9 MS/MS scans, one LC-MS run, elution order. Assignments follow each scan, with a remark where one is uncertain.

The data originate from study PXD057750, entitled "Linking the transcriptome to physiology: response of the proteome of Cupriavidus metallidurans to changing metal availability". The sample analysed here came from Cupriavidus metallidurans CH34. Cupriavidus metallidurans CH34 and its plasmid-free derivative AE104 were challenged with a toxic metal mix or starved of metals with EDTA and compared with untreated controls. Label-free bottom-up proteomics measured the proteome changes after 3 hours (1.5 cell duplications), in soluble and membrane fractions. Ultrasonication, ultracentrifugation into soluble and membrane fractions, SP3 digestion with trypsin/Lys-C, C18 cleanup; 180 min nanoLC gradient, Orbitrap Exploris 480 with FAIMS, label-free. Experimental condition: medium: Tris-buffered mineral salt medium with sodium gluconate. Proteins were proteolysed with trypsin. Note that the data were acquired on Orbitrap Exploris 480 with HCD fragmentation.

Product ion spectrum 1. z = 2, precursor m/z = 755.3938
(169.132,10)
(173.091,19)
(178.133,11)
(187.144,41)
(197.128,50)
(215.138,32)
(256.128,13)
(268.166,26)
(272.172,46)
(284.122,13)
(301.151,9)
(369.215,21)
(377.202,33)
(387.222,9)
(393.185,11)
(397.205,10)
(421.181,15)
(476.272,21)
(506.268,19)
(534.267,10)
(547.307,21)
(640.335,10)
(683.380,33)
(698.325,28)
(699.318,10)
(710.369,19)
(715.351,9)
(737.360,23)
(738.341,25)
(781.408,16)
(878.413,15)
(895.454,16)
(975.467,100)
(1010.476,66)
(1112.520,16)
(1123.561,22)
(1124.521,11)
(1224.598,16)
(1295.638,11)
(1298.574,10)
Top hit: LTATLN[Deamidated]NAYAVTEK
Confidence: 95%
Competing matches: n/a
Molecular formula: C66H108N16O24
Cleavages seen: 10 of 13
Annotation:
- y3, 377.202
- y4, 476.272
- y5, 547.307
- y6, 710.369
- y7, 781.408
- y8, 895.454
- y9, 1010.476
- y10, 1123.561
- y11, 1224.598
- y12, 1295.638
- b2, 215.138
- b4, 387.222
- y8-NH3, 878.413
- b2-H2O, 197.128
- b3-H2O, 268.166
- b4-H2O, 369.215
- a2, 187.144
- internal TA, 173.091

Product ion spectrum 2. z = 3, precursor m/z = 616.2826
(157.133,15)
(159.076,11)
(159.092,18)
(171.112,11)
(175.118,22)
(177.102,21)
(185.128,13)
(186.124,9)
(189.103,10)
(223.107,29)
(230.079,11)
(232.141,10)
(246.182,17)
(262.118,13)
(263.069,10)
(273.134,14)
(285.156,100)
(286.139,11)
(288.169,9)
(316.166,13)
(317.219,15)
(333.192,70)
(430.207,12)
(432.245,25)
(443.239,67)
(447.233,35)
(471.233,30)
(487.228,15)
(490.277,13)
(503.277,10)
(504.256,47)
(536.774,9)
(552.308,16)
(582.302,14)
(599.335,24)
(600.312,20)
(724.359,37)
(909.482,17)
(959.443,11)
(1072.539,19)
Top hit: YSYM[Oxidation]DVYK[Carbamidomethyl]GDYITR
Confidence: 40%
Competing matches: something else (prob. 60%)
Annotation:
- y1, 175.118
- y4, 552.308
- y6, 724.359
- y7, 909.482
- y8, 1072.539
- y8++, 536.774
- y3-H2O++, 186.124
- a2, 223.107

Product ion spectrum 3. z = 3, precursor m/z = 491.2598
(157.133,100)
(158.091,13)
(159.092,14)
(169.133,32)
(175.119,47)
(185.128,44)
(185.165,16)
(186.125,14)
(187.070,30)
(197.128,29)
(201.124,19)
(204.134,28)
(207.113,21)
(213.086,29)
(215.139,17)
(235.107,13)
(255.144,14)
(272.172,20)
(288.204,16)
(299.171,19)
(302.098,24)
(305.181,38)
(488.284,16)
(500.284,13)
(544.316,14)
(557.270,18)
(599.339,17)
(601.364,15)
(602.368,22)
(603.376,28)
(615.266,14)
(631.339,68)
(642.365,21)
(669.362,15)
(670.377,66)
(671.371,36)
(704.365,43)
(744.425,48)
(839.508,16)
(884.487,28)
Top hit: ALEDGEIISGT[Dehydrated]VTGK
Confidence: 75%
Competing matches: ALEDGEIIS[Dehydrated]GTVTGK (prob. 10%); something else (prob. 15%)
The peaks do not settle the modification site.
Annotation (first sequence):
- y2, 204.134
- y3, 305.181
- y7, 631.339
- y8, 744.425
- b2, 185.128
- b6, 615.266
- y2-H2O, 186.125
- a2, 157.133
- internal EDG, 302.098

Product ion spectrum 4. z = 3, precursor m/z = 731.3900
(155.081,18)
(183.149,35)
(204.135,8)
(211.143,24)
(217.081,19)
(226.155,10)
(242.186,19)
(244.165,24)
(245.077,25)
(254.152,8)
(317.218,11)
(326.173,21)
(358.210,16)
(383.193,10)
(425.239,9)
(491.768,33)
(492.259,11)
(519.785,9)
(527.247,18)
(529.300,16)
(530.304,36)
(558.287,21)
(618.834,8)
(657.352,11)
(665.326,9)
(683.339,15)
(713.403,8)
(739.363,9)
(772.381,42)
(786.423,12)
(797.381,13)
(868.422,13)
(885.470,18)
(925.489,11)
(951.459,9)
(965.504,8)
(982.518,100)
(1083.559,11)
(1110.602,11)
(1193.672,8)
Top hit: LKPGVGTN[Deamidated]GVNATPLDVAENPK
Confidence: 70%
Competing matches: LKPGVGTNGVN[Deamidated]ATPLDVAENPK (prob. 15%)
Annotation (first sequence):
- y2, 244.165
- y3, 358.210
- y5, 558.287
- y6, 657.352
- y7, 772.381
- y8, 885.470
- y9, 982.518
- y9++, 491.768
- y10, 1083.559
- b2, 242.186
- b11++, 519.785
- y2-H2O, 226.155
- y9-NH3, 965.504
- internal PG, 155.081
- internal PL-CO, 183.149
- internal PL, 211.143
- internal TN[Deamidated], 217.081
- internal PLD, 326.173
- internal PLDV, 425.239
- internal PGVGTN[Deamidated], 527.247

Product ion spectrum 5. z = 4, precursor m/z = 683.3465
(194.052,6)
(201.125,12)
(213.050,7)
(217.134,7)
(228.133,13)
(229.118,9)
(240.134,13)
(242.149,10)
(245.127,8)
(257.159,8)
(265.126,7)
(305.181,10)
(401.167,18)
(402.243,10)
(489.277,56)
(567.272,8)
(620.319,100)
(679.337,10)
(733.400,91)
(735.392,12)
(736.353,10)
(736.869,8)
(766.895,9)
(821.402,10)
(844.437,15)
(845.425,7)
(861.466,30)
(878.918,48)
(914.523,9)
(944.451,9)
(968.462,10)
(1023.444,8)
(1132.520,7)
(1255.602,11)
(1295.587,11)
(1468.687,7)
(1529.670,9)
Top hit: KVETYLKDYDTN[Deamidated]GLDIQIMSQVR
Confidence: 40%
Competing matches: something else (prob. 60%)
Annotation:
- y3, 402.243
- y4, 489.277
- y5, 620.319
- y6, 733.400
- y7, 861.466
- b10, 1255.602
- b12++, 736.353
- b14++, 821.402
- b15++, 878.918
- y2-NH3, 257.159
- y7-NH3, 844.437
- y12-NH3++, 679.337
- internal VE-CO, 201.125
- internal QV, 228.133
- internal VE, 229.118
- internal IQ, 242.149
- internal N[Deamidated]GLD, 401.167

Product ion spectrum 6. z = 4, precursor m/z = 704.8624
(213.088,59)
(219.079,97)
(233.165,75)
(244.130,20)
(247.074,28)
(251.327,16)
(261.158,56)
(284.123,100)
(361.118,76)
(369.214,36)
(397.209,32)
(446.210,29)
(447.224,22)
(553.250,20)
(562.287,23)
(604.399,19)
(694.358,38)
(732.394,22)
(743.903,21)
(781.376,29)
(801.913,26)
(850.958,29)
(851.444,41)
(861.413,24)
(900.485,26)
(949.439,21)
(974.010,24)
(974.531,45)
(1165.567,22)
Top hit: DMGGIPDAIFVVDVGYHK[Carbamidomethyl]IAVTEANK
Confidence: 30%
Competing matches: DMGGIPDAIFVVDVGYH[Carbamidomethyl]KIAVTEANK (prob. 10%); something else (prob. 60%)
The peaks do not settle the modification site.
Annotation (first sequence):
- y2, 261.158
- y5, 562.287
- y7, 732.394
- y12++, 694.358
- y13++, 743.903
- y15++, 850.958
- y16++, 900.485
- y17++, 974.010
- b2, 247.074
- b4, 361.118
- y2-NH3, 244.130
- b6-H2O, 553.250
- a2, 219.079
- internal PD, 213.088
- internal PDA, 284.123
- internal IPDA, 397.209
- internal DAIF, 447.224

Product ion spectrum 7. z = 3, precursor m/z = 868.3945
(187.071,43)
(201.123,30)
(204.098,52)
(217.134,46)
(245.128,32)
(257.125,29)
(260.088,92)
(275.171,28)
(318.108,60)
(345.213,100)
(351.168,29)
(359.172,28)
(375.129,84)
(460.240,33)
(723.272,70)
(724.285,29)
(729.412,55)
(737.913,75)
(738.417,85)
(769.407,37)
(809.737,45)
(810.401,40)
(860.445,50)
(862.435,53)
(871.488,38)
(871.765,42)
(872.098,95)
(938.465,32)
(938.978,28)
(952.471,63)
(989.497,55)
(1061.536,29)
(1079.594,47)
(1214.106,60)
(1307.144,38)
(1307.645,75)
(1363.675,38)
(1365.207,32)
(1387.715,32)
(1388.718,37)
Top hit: GN[Ammonia-loss]YGYNAASGEYGDLVEMGVLDPTK
Confidence: 35%
Competing matches: something else (prob. 65%)
Annotation:
- y3, 345.213
- y4, 460.240
- y7, 729.412
- y9, 989.497
- b3, 318.108
- b4, 375.129
- b7, 723.272
- internal NAA, 257.125

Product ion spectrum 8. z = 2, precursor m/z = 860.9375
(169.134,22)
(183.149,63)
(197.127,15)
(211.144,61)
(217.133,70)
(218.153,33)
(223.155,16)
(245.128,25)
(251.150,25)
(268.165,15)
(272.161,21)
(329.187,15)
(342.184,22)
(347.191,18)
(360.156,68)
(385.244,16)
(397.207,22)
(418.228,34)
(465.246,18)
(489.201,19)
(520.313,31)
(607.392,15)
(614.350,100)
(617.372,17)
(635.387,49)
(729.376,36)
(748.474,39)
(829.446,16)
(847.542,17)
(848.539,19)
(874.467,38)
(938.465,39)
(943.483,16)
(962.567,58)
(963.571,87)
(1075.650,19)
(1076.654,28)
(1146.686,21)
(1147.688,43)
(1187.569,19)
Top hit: PIMVDNLPSSM[Oxidation]PYIK
Confidence: 45%
Competing matches: something else (prob. 55%)
Annotation:
- y4, 520.313
- y8, 938.465
- b2, 211.144
- b3, 342.184
- y8-CH4SO, 874.467
- a2, 183.149

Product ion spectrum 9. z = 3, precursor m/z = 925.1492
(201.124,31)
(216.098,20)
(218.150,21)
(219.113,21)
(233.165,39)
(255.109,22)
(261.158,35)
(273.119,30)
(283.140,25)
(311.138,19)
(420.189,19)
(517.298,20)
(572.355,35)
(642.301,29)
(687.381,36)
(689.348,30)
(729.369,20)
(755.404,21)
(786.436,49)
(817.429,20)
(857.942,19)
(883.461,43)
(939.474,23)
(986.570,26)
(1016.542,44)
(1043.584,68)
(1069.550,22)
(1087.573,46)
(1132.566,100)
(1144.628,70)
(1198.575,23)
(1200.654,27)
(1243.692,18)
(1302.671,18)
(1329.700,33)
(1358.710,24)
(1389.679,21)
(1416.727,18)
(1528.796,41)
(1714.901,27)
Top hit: DLNK[Carbamidomethyl]LNQWQFADVTGSLVDQLGVR
Confidence: 60%
Competing matches: [Carbamidomethyl]-DLNKLNQWQFADVTGSLVDQLGVR (prob. 10%); something else (prob. 30%)
The peaks do not settle the modification site.
Annotation (first sequence):
- y5, 572.355
- y6, 687.381
- y7, 786.436
- y9, 986.570
- y10, 1043.584
- y11, 1144.628
- y12, 1243.692
- y13, 1358.710
- y23++, 1329.700
- b6, 755.404
- b7, 883.461
- b8, 1069.550
- a2, 201.124